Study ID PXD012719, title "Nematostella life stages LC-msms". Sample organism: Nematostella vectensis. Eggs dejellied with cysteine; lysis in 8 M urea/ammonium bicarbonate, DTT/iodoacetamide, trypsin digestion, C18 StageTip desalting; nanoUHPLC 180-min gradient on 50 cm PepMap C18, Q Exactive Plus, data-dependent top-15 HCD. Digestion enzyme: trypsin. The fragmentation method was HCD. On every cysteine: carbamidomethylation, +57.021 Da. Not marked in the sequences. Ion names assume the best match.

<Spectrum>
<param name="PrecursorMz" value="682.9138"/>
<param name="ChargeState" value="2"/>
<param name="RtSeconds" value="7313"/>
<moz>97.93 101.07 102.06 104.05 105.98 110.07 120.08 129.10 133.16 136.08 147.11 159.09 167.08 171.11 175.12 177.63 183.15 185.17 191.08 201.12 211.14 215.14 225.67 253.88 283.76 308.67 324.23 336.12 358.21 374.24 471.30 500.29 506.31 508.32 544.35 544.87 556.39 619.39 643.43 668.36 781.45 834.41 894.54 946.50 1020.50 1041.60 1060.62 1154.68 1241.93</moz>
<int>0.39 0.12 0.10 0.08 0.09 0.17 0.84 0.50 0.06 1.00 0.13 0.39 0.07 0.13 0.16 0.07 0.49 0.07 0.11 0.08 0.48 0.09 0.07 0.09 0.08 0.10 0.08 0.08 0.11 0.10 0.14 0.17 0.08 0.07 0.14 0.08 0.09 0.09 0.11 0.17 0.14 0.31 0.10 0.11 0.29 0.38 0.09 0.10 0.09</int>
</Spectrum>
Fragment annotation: 147.11 y(1); 668.36 y(6); 781.45 y(7); 1041.60 y(9); 1154.68 y(10); 211.14 b(2); 324.23 b(3); 471.30 b(4); 129.10 y(1)-H2O; 183.15 a(2); 215.14 internal TI; 358.21 internal PIF; 374.24 internal IFI; 120.08 F immonium; 136.08 Y immonium
Likeliest peptide: LPIFILYGSTIK
Conf.: almost certain, 99%
Modified residues: none
Elemental formula: C68H109N13O16
Calculated mass: 1363.8115 Da
Explained intensity: 52%
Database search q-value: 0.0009
Protein's organism: Nematostella vectensis
Residues whose order the peaks leave open: L1-P2, Y7-I11